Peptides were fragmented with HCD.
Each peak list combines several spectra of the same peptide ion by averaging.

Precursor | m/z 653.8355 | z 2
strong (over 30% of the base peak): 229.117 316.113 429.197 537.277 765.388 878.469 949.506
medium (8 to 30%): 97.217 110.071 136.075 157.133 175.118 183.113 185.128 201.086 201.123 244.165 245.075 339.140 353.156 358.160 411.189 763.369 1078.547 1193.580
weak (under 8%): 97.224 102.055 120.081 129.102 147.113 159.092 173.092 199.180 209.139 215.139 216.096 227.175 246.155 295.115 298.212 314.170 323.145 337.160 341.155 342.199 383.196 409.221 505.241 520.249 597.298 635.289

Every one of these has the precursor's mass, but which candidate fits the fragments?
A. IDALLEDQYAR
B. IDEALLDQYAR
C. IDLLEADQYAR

Option: B; peptide: IDEALLDQYAR.

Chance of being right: 99%
Marked peaks: 102.055 [Imm-E], 136.075 [Imm-Y], 157.133 [int AL-CO], 173.092 [int EA-CO], 175.118 [y1], 185.128 [int AL], 199.180 [int LL-CO], 201.086 [int EA], 201.123 [a2], 227.175 [int LL], 229.117 [b2], 245.075 [int DE], 246.155 [y2], 298.212 [int ALL], 314.170 [int EAL], 316.113 [int DEA], 342.199 [int LLD], 358.160 [b3], 383.196 [y6++], 409.221 [y3], 411.189 [b4-H2O], 429.197 [b4], 520.249 [y4-NH3], 537.277 [y4], 597.298 [y10++], 765.388 [y6], 878.469 [y7], 949.506 [y8], 1078.547 [y9], 1193.580 [y10]